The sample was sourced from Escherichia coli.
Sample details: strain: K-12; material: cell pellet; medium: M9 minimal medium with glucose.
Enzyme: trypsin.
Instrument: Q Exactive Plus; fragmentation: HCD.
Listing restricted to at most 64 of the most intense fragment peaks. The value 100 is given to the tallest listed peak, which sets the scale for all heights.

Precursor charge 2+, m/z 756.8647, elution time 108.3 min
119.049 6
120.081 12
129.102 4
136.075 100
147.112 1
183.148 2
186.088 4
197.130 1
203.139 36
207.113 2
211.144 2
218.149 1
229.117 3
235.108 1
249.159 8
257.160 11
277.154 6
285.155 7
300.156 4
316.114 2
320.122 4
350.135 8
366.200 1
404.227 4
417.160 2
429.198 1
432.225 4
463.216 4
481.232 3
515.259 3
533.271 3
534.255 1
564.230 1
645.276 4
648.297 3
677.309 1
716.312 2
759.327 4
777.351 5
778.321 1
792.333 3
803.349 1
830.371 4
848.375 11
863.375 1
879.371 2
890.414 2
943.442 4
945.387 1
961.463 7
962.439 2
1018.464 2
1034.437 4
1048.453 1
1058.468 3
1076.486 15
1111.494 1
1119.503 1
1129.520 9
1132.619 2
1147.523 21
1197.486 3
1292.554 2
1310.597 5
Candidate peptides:
1) AGGVFTDEAIDAYIA - 0.99
Theoretical neutral mass: 1511.7144 Da | Precursor error: +0.3 ppm | Intensity explained: 82% | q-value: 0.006 | Protein match: Glutamine synthetase (glnA, P0A9C7) | Peptide ends: one end was not made by the enzyme | Residues whose order the peaks leave open: A1-G3, E8-A9, I14-A15
Interpreted peaks: 136.075 immonium Y; 203.139 y2; 1147.523 b12; 1076.486 b11; 120.081 immonium F; 848.375 b9; 257.160 a4; 1129.520 b12-H2O; 350.135 int(DAY); 249.159 int(YI-CO); 285.155 b4; 961.463 b10; 277.154 int(YI); 1310.597 b13; 404.227 a5; 432.225 b5; 300.156 int(AID); 186.088 b3; 943.442 b10-H2O; 830.371 b9-H2O; 759.327 b8-H2O; 463.216 int(VFTD); 515.259 b6-H2O; 648.297 b7; 229.117 int(ID); 1058.468 b11-H2O; 533.271 b6; 962.439 y9-H2O; 207.113 int(AY-CO); 417.160 int(TDEA); 316.114 int(DEA); 429.198 int(DEAI); 366.200 y3; 235.108 int(AY); 534.255 y5-H2O